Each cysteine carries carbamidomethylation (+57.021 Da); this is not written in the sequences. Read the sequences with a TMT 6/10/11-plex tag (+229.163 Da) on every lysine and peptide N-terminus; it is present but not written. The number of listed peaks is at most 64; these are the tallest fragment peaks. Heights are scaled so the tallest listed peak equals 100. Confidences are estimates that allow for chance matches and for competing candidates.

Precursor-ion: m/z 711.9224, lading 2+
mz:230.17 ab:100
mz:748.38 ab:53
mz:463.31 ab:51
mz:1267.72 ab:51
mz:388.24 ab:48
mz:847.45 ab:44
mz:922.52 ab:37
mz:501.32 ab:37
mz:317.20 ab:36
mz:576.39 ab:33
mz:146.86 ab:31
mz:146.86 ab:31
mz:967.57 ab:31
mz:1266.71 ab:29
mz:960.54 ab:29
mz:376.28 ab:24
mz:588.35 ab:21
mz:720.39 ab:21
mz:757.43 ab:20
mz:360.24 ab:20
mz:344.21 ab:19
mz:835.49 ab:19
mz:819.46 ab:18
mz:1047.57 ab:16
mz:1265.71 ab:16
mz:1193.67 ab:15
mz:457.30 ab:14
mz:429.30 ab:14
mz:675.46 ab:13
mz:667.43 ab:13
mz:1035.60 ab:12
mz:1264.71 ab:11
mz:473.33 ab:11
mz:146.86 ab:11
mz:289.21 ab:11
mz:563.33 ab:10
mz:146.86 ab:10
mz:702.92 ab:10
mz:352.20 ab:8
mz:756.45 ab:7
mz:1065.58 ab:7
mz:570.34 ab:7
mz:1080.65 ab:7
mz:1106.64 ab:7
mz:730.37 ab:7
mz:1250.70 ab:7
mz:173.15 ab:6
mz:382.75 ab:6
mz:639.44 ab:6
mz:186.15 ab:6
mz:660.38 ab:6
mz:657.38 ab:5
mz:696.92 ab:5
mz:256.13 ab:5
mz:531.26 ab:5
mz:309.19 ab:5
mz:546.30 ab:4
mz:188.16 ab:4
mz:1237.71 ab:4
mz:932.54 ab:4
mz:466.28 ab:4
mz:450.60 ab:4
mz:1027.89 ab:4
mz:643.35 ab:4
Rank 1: SALSCVISK (confidence 99%)
Modified residues: only the fixed ones; Error: -1.1 ppm; Share of listed intensity explained: 61%; Backbone bonds with an ion: 8 of 8; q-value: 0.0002; Order not shown by the fragments: none
Labelled peaks:
- whole tag, 230.17
- b_5, 748.38
- y_2, 463.31
- b_2, 388.24
- b_6, 847.45
- y_6, 922.52
- b_3, 501.32
- b_1, 317.20
- y_3, 576.39
- b_7, 960.54
- y_1, 376.28
- b_4, 588.35
- a_5, 720.39
- a_2, 360.24
- y_5, 835.49
- a_6, 819.46
- b_8, 1047.57
- y_4, 675.46
- y_7, 1035.60
- a_3, 473.33
- a_1, 289.21
- p-H2O^2+, 702.92
- b_4-H2O, 570.34
- y_8, 1106.64
- b_5-H2O, 730.37
- a_7, 932.54

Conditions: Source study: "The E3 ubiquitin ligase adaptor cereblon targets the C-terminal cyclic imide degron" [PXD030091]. The study covers Homo sapiens and Bos taurus. Experimental condition: strain: MM.1S; material: cells. Enzyme used for proteolysis: trypsin. Fragmentation: HCD; instrument: Orbitrap Fusion Lumos.